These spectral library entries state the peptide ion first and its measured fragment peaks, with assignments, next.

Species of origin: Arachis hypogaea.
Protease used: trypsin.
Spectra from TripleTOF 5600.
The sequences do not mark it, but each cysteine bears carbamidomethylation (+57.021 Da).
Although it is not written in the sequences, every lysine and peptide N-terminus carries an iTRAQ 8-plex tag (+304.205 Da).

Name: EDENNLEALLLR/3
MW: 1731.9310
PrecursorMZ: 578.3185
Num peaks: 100
110.0723 17
136.0753 25
141.0925 17
143.1024 15
145.1044 19
147.1112 32
156.1144 16
158.0953 27 y1-NH3
159.0913 19
161.1121 19
163.1119 21
175.1192 55 y1
185.1296 20
199.1815 30
201.0872 29
201.1807 31
203.1901 21
215.1295 25
219.1962 33
227.1780 26
229.1259 17
243.1301 21
255.0903 55
259.0978 15
271.1761 24 y2-NH3
288.2070 34 y2
298.1527 17
305.2103 60
314.1588 14
314.1791 16
323.0994 11
323.2260 12
324.1261 11
336.1869 11
376.2552 18
384.2684 12 y3-NH3
399.2629 13
401.2965 33 y3
402.2897 18
404.2784 35
406.2565 20 a1
418.2983 14
427.2528 15
433.2396 12
434.2521 100 b1
434.2722 19
436.2480 11
451.3008 17
451.3255 40
452.3148 11
505.2585 8
506.3087 8
514.3787 53 y4
515.2709 8
517.3639 21
525.2504 9
531.2817 19 b2-H2O
532.3568 11
547.3287 9
548.2828 9
549.2643 76
549.2876 95 b2
549.3164 12
560.3214 10
564.3945 11
566.3430 10
585.4102 96 y5
586.4280 20
587.4017 15
616.4238 13
617.2324 8
650.3109 11
650.3433 13 y11^2+
660.3054 10 b3-H2O
677.3125 8
677.3572 9
678.3085 12
678.3354 27 b3
679.3205 13
696.4451 36 y6-H2O
714.4402 95 y6
714.4634 69
714.4876 45
764.3638 13
791.3860 7
792.3459 13
792.3794 69 b4
793.4745 8
827.5424 34 y7
862.4016 8
878.4178 15 a5
889.4044 18 b5-NH3
890.3815 8
906.3858 20
906.4059 16
906.4109 56 b5
906.4366 33
924.5629 7 y8-NH3
941.6259 9
1005.5720 7
Certainty: 99%

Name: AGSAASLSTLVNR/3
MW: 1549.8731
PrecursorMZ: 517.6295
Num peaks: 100
110.0710 67
136.0748 83
141.0924 24
141.1023 23
143.1019 29
145.1019 45
147.1117 30
158.0945 29 y1-NH3
159.1013 19
160.0904 18
163.0983 19
173.1289 27
175.1179 68 y1
187.1449 23
189.0887 19
201.1250 39
201.1819 100
203.1831 47
215.1339 25
219.1946 52
221.1979 26
255.0850 19
272.1345 23 y2-NH3
284.1571 25 internal LST-H2O
289.1670 19 y2
302.1719 16 internal LST
304.2228 13
305.2087 97 tag ion
348.1656 12
348.2517 16 a1
354.1661 15
362.2211 14
362.2412 27
371.1708 13
371.2029 15 y3-NH3
376.2490 82 b1
388.2274 36 y3
388.2449 16
390.3011 12
418.2899 19
420.1782 13
420.2399 16
433.2693 66 b2
434.2428 12
451.2986 43
451.3177 74
451.3374 15
452.2173 19
477.2542 19
486.7682 16
490.2968 15
492.3121 22 a3
501.3035 12
501.3195 36 y4
502.2758 16
502.2934 51 b3-H2O
502.3132 29
508.3345 36
520.2947 67 b3
520.3159 55
522.2931 12
530.3115 11
537.3046 28
562.3446 39
563.3306 18
563.3632 16
565.3687 15
566.3395 19
573.3168 21
573.3330 35 b4-H2O
576.3153 13
590.3227 11
590.3459 16
591.3127 14
591.3283 65
591.3498 62 b4
602.3499 55
602.3712 44 y5
634.3729 12
653.3624 23
653.3889 11
662.3746 48 b5
671.3912 22 y6-H2O
679.4271 20
689.3671 19
689.3895 76 y6
689.4075 68
689.4340 16
721.4157 12 a6
731.3996 71 b6-H2O
732.3869 11
749.3994 19 b6
749.4211 23
786.4768 18
802.5026 24
889.5253 20 y8
1158.5999 14
1158.6058 64 y12-NH3
1178.7518 12
1289.6160 14
Certainty: 99%

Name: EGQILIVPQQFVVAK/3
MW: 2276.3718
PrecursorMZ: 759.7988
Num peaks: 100
110.0721 15
136.0760 16
138.0396 11
141.0964 11
143.1014 19
145.1074 22
147.1082 13
163.1019 10
201.1819 64
203.1846 15
205.1894 10
219.1511 10
219.1828 9
219.1947 34
226.1199 59
240.0971 9
243.1439 9
248.1379 10
255.0890 40
257.0916 8
276.1341 11
304.1650 7
305.2132 23 tag ion
323.2290 6
326.1877 8
337.1514 6
354.1790 60 internal PQQ
358.1816 6
375.2010 6 internal QFV
375.2188 7
376.2448 9
401.1567 7
402.1563 9
403.2394 6
404.2937 6
406.2627 12 a1
418.2875 6
420.2293 7
420.2551 11
434.2437 12
434.2637 18 b1
451.2987 9
451.3182 64 y1
453.2503 7
473.2569 8 b2-H2O
474.2650 8
486.2118 7
491.2791 25 b2
501.2546 23
508.2896 8
508.3086 9
514.2100 6
522.3542 73 y2
524.3299 6
532.3345 6
562.3523 6 y7^2+
572.3337 6
574.3660 6
579.3723 7
591.3344 9 a3
592.3520 10
600.3285 18
619.3342 100 b3
619.3600 26
621.4017 8
621.4213 30 y3
621.4472 9
630.2452 6
652.3644 6
675.3461 7
704.4216 24 a4
714.4058 7 b4-H2O
719.3544 9
720.4939 22 y4
720.5122 7
732.3993 68
732.4176 6 b4
732.4263 73
732.4508 11
775.5048 9
776.4691 6
844.5018 8
845.4828 45
845.5064 76 b5
845.5299 65
867.5657 24 y5
876.4943 6
930.6029 9
941.5673 16 b6-NH3
958.5709 20
958.6026 57 b6
958.6475 6
1055.5912 6
1057.6450 60 b7
1057.7067 14
1058.6082 7
1093.5634 13
1220.6914 7
1220.7258 6 y8
1519.7152 6
Certainty: 99%